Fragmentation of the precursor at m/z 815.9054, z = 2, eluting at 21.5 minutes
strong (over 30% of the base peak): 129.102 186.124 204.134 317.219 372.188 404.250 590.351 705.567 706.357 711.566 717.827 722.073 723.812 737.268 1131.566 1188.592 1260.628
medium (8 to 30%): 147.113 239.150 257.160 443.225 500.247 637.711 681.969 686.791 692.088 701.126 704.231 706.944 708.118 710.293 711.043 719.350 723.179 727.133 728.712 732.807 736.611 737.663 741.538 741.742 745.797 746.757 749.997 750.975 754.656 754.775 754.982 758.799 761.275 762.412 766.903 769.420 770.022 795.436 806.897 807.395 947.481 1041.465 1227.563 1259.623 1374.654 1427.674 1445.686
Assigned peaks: {"147.11": "y1", "204.13": "y2", "317.22": "y3", "404.25": "y4", "590.35": "y6", "947.48": "y10", "1131.57": "y12", "1188.59": "y13", "1259.62": "y14", "1374.65": "y15", "1445.69": "y16", "186.12": "b2", "257.16": "b3", "372.19": "b4", "443.23": "b5", "500.25": "b6", "1041.47": "b12", "1227.56": "b14", "1427.67": "b16", "129.10": "y1-18", "239.15": "b3-18", "806.90": "precursor-18^2+", "807.40": "precursor-17^2+", "1260.63": "y14 iso1"}
Suggested sequence: GKADAGPSGQGDSVSIGK (0.99)
Modified residues: none
Molecular formula: C66H111N21O27
Calculated mass: 1629.7958 Da
Share of listed intensity explained: 49%
Bonds covered: 11 of 17
Species: Homo sapiens
Residues whose order the peaks leave open: G1-K2, P7-S8, G9-D12, S13-V14

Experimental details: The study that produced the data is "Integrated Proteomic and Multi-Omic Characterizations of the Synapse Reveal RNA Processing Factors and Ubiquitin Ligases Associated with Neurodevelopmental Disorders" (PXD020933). Organisms in this study: Homo sapiens and Mus musculus. Sample conditions: strain: hiPSC-derived induced neurons; material: induced neurons; time: 3 weeks; extract: postsynaptic density fraction. The protease used was trypsin. Acquisition: HCD on Q Exactive.